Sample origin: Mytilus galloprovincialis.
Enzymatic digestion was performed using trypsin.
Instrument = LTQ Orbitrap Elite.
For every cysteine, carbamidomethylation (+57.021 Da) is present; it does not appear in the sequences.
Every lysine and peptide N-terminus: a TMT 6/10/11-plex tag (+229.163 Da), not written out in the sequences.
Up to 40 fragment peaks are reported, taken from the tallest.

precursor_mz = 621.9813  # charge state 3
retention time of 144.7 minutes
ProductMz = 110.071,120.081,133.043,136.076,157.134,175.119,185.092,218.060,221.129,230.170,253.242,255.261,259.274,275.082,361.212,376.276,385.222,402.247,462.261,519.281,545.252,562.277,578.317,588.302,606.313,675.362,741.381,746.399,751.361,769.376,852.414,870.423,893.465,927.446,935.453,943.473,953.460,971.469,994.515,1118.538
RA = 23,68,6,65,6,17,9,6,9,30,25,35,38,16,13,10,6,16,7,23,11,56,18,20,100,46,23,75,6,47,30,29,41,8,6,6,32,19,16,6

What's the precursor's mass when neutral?
1862.922 Da, obtained as 3 × (m/z − 1.00728).

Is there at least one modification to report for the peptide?
No, none to report.

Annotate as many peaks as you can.
175.12 -> y1, 402.25 -> y4, 562.28 -> y5, 675.36 -> y6, 746.40 -> y7, 893.47 -> y8, 994.52 -> y9, 361.21 -> b1, 462.26 -> b2, 519.28 -> b3, 606.31 -> b4, 769.38 -> b5, 870.42 -> b6, 971.47 -> b7, 1118.54 -> b8, 385.22 -> y4-NH3, 545.25 -> y5-NH3, 588.30 -> b4-H2O, 751.36 -> b5-H2O, 852.41 -> b6-H2O, 953.46 -> b7-H2O, 578.32 -> a4, 741.38 -> a5, 943.47 -> a7, 218.06 -> internal-CG, 275.08 -> internal-CGG, 120.08 -> Imm-F, 133.04 -> Imm-C(cam), 136.08 -> Imm-Y, 230.17 -> whole tag

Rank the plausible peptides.
MTGSYTTFAICGGIR
Estimated confidence: firm
Alternatives: nothing close

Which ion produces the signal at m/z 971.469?
The ion b7 gives the peak at m/z 971.469; it corresponds to the first 7 residues (MTGSYTT), charge 1+.